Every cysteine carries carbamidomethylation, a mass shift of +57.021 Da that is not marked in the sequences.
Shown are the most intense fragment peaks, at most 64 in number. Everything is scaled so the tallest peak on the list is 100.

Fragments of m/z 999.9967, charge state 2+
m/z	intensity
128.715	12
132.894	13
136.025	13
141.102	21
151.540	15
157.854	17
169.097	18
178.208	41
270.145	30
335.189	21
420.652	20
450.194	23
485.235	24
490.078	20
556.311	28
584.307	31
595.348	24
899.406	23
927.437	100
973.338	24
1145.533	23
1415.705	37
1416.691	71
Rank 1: PATTNVAEDVFMQFITSK (confidence 0.90)
PTMs: none; Chemical formula: C89H139N21O29S; Calculated mass: 1997.9768 Da; Bond coverage: 8 of 17; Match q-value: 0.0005; From protein: Eukaryotic translation initiation factor 3 subunit G (LOC113494963, A0A7E5VLY5); Protein's organism: Trichoplusia ni; Specificity: one end was not made by the enzyme
Fragment annotation:
- y3, 335.189
- y5, 595.348
- y12, 1415.705
- b2, 169.097
- b3, 270.145
- b5, 485.235
- b6, 584.307
- b9, 899.406
- b11, 1145.533
- a2, 141.102
- a6, 556.311

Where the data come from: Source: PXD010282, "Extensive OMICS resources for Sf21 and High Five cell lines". The study's record names Spodoptera frugiperda and Trichoplusia ni. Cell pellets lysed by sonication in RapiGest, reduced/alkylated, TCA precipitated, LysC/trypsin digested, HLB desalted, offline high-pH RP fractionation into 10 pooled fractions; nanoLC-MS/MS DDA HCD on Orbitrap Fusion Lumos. Recorded for this sample: strain: High Five; material: cells; extract: tryptic peptides, high pH reversed-phase prefractionated; method: MaxQuant Andromeda peak list, HCD FTMS. The digestion used trypsin. Processing: isotope clusters collapsed and converted to charge 1; other peaks left as measured.